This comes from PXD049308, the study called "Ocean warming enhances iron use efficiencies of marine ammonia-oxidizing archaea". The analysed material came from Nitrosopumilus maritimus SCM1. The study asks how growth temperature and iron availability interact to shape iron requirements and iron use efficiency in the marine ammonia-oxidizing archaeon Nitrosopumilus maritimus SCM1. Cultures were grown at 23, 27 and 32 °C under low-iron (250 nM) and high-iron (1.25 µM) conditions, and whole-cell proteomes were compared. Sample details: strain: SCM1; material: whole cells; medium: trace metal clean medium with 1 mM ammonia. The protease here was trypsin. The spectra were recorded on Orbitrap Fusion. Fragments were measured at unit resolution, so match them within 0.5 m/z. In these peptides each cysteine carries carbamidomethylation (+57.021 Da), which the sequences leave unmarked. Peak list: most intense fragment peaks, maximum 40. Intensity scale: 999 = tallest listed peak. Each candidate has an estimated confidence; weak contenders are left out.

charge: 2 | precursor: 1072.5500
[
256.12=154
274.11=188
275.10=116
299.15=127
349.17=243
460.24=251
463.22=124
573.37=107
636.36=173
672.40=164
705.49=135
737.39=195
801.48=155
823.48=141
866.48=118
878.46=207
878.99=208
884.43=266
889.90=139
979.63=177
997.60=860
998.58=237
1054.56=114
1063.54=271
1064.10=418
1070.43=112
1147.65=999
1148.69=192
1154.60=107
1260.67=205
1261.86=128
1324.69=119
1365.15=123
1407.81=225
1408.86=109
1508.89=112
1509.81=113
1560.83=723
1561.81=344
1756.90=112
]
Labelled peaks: 349.17 [y3] | 705.49 [y7] | 1147.65 [y11] | 1260.67 [y12] | 1407.81 [y13] | 1508.89 [y14] | 823.48 [y15++] | 299.15 [b3] | 636.36 [b6] | 737.39 [b7] | 884.43 [b8] | 997.60 [b9] | 1324.69 [b12] | 1756.90 [y16-H2O] | 878.99 [y16-H2O++] | 866.48 [b8-H2O] | 979.63 [b9-H2O] | 1063.54 [parent-H2O++] | 998.58 [b9 isotope] | 1148.69 [y11 isotope] | 1261.86 [y12 isotope] | 1408.86 [y13 isotope] | 1509.81 [y14 isotope]
Leading candidate: VAQAEHTFIPTEDGVTVTTK
Probability correct: 90%
Error: +2.7 ppm
Matched intensity: 61%
Backbone bonds with an ion: 9 of 19
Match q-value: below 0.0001
Protein: Methionine aminopeptidase (map, A9A368)
Position in protein: 277-296
Measured neutral mass: 2143.085 Da
Order taken from the database: V1-Q3, A4-E5, P10-E12, G14-V17, T18-K20